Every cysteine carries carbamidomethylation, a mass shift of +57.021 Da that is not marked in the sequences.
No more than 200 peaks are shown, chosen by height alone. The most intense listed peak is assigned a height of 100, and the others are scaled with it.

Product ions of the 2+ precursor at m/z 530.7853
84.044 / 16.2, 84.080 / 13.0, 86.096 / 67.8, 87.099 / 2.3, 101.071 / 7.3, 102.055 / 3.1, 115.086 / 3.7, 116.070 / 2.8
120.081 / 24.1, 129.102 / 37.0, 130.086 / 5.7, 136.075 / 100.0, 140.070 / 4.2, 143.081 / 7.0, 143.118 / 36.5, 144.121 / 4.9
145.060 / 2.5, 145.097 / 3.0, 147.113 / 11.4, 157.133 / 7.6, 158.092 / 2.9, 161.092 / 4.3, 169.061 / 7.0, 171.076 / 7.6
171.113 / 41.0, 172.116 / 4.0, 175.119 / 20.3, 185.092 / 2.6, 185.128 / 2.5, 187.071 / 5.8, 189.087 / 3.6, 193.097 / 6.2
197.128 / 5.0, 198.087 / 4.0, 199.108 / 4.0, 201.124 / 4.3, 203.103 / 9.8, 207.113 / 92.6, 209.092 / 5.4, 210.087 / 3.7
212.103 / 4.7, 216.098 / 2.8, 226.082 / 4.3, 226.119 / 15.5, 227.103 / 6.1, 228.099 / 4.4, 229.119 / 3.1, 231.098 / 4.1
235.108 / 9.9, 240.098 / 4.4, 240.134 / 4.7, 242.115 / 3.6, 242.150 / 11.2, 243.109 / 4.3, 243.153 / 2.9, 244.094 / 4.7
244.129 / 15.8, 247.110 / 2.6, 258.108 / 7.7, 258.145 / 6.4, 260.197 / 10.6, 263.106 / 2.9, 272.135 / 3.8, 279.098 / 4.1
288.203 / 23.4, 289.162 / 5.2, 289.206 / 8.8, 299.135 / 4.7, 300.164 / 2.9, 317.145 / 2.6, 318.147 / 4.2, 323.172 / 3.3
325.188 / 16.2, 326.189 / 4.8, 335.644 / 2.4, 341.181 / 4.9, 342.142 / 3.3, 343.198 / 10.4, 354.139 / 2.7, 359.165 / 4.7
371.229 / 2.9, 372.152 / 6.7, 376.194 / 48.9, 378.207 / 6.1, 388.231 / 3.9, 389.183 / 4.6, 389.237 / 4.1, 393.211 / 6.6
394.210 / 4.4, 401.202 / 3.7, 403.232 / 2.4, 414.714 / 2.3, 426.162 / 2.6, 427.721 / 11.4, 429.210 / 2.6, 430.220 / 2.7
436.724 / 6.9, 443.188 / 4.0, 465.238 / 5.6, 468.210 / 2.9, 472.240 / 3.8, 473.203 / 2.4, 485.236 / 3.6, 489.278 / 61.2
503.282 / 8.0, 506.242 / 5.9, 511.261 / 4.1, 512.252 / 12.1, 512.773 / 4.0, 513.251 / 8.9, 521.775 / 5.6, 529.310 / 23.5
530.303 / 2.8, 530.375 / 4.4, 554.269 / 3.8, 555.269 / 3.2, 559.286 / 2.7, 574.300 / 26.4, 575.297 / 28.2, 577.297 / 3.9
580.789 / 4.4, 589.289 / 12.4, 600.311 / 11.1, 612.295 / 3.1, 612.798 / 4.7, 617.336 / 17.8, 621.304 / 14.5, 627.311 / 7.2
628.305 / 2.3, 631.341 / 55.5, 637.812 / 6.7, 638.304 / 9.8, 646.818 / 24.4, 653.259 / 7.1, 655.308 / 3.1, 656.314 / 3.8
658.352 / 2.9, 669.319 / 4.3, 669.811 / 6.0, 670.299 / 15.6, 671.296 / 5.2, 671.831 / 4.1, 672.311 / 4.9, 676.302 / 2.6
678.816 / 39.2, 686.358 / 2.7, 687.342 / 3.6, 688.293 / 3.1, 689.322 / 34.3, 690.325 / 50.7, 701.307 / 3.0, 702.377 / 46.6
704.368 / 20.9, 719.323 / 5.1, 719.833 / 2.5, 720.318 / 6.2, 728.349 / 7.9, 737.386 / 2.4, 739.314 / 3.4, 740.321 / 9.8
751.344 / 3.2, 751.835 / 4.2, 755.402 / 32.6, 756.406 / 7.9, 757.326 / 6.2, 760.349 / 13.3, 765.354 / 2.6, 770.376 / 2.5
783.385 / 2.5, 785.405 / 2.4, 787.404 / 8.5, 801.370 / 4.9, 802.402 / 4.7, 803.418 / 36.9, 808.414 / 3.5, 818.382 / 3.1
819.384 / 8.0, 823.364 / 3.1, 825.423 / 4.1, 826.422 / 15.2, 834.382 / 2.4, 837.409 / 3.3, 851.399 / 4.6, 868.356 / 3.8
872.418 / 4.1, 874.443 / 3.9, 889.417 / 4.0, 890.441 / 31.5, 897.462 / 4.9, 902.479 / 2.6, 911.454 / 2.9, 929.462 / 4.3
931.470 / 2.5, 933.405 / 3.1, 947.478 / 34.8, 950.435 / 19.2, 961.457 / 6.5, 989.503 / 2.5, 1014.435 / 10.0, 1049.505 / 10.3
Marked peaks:
147.11  y1
260.20  y2
389.24  y3
503.28  y4
631.34  y6
702.38  y7
803.42  y8
947.48  y10
171.11  b2
258.15  b3
801.37  b9
129.10  y1-H2O
130.09  y1-NH3
371.23  y3-H2O
393.21  y8-H2O++
436.72  y9-H2O++
929.46  y10-H2O
465.24  y10-H2O++
240.13  b3-H2O
341.18  b4-H2O
655.31  b8-NH3
143.12  a2
521.78  prec-H2O++
243.11  internal-GAN
317.15  internal-GSTA
372.15  internal-GANE
84.04  immonium E-H2O
84.08  immonium K-NH3
86.10  immonium L/I
102.06  immonium E
87.10  immonium L/I isotope
144.12  a2 isotope
172.12  b2 isotope
Proposed sequence: LGSTAGANEIK (99%)
Mods: none
Formula: C44H77N13O17
Precursor mass error: +0.0 ppm
Share of listed intensity explained: 25%
Bond coverage: 9 of 10
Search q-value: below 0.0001
Protein: non-specific serine/threonine protein kinase (KIW84_043319, A0A9D4XEW3)
Location: 865-875
Organism: Pisum sativum
Observed mass: 1059.556 Da
Residues whose order the peaks leave open: G6-A7
Further peaks fit a co-eluting peptide: EGAIDGENVR, 2+, precursor 530.26. Ions: y1 175.12, b2 187.07, b3 258.11, y3 388.23, y6 689.32, y7 802.40

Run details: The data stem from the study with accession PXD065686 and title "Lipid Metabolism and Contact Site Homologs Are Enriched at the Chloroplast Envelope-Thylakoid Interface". Biological source: Lathyrus oleraceus. Sample details: material: chloroplast membrane fraction; extract: sucrose gradient membrane fraction, in-gel tryptic digest. Protein cleavage by trypsin. The spectra were recorded on Orbitrap Eclipse.